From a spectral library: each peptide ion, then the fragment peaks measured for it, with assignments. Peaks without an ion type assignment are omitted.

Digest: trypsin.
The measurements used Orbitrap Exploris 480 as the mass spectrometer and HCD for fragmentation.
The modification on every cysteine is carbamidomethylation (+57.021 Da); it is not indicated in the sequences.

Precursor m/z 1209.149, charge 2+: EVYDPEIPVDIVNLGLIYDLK
• (136.076,57.8) "imm(Y)"
• (147.113,9.5) "y1"
• (201.123,58.2) "a2"
• (211.108,13.1) "b2-H2O"
• (229.118,43.5) "b2"
• (260.197,16.5) "y2"
• (312.154,20.9) "int PVD"
• (340.187,54.2) "int PEI"
• (342.130,47.4) "int DPE"
• (374.172,14.3) "b3-H2O"
• (392.181,8.7) "b3"
• (425.240,23.2) "int IPVD"
• (455.211,11.8) "int DPEI"
• (489.197,16.9) "b4-H2O"
• (505.191,20.5) "int YDPE"
• (507.207,31.3) "b4"
• (524.308,15.6) "int PVDIV"
• (538.287,20.1) "y4"
• (638.351,12.5) "int PVDIVN"
• (651.367,15.7) "y5"
• (733.301,25.1) "b6"
• (764.452,10.1) "y6"
• (821.477,38.1) "y7"
• (846.388,29.3) "b7"
• (934.565,13.5) "y8"
• (1048.604,24.7) "y9"
• (1049.607,26.5) "y9+i"
• (1147.672,16.5) "y10"
• (1148.675,20.6) "y10+i"
• (1260.753,10.8) "y11"
• (1261.756,15.9) "y11+i"
• (1375.798,12.0) "y12"
• (1571.907,100.0) "y14"
Match probability: 0.99

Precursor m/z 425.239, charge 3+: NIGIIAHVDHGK
• (129.102,10.0) "y1-H2O"
• (130.087,3.7) "y1-NH3"
• (143.118,30.3) "int IG-CO"
• (147.114,5.5) "y1"
• (171.113,13.8) "int IG"
• (200.139,100.0) "a2"
• (204.133,13.4) "y2"
• (209.103,4.2) "int AH"
• (228.134,11.6) "b2"
• (237.134,2.5) "int HV"
• (253.093,2.6) "int DH"
• (284.198,12.7) "int IGI"
• (322.187,2.7) "int IAH"
• (341.193,22.4) "y3"
• (346.677,18.4) "y6²⁺"
• (352.162,6.7) "int HVD"
• (355.236,2.5) "int GIIA"
• (373.190,3.1) "y7-H2O²⁺"
• (382.196,16.9) "y7²⁺"
• (423.201,3.5) "int AHVD"
• (429.733,4.7) "y8-H2O²⁺"
• (438.738,23.7) "y8²⁺"
• (456.218,16.7) "y4"
• (495.282,3.7) "y9²⁺"
• (514.788,4.7) "y10-H2O²⁺"
• (523.790,29.1) "y10²⁺"
• (537.280,5.4) "y5-H2O"
• (555.288,17.0) "y5"
• (674.338,2.5) "y6-H2O"
• (692.346,23.7) "y6"
• (745.381,3.8) "y7-H2O"
• (763.386,29.0) "y7"
• (876.469,13.5) "y8"
Match probability: 0.99

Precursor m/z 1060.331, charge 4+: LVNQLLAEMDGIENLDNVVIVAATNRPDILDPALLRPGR
• (175.119,3.3) "y1"
• (185.165,6.3) "a2"
• (201.087,3.4) "int AE"
• (213.159,6.1) "b2"
• (242.149,3.3) "int QL"
• (243.108,18.8) "int NQ"
• (314.171,3.8) "int LAE"
• (327.202,4.6) "b3"
• (329.191,3.7) "y3"
• (342.175,4.2) "int VNQ"
• (356.192,11.8) "int NQL"
• (440.279,100.0) "y8²⁺"
• (455.261,12.8) "b4"
• (469.276,8.1) "int NQLL"
• (540.349,4.8) "a5"
• (551.317,5.1) "b5-NH3"
• (568.345,12.8) "b5"
• (610.877,8.6) "y11²⁺"
• (681.432,4.7) "b6"
• (862.524,3.7) "y8-NH3"
• (879.553,30.4) "y8"
• (973.555,6.4) "y18²⁺"
• (981.214,4.1) "y27³⁺"
• (1023.085,6.9) "y19²⁺"
• (1037.916,10.8) "y29³⁺"
• (1076.259,10.7) "y30³⁺"
• (1079.633,8.9) "y20²⁺"
• (1119.936,10.3) "y31³⁺"
• (1129.167,12.3) "y21²⁺"
• (1162.950,4.7) "y32³⁺"
• (1178.698,3.6) "y22²⁺"
• (1186.627,11.2) "y33³⁺"
• (1224.320,5.0) "y34³⁺"
• (1235.714,9.0) "y23²⁺"
• (1293.232,9.9) "y24²⁺"
• (1406.792,6.6) "y26²⁺"
• (1462.792,4.0) "y27-NH3²⁺"
• (1471.316,6.6) "y27²⁺"
Match probability: 0.99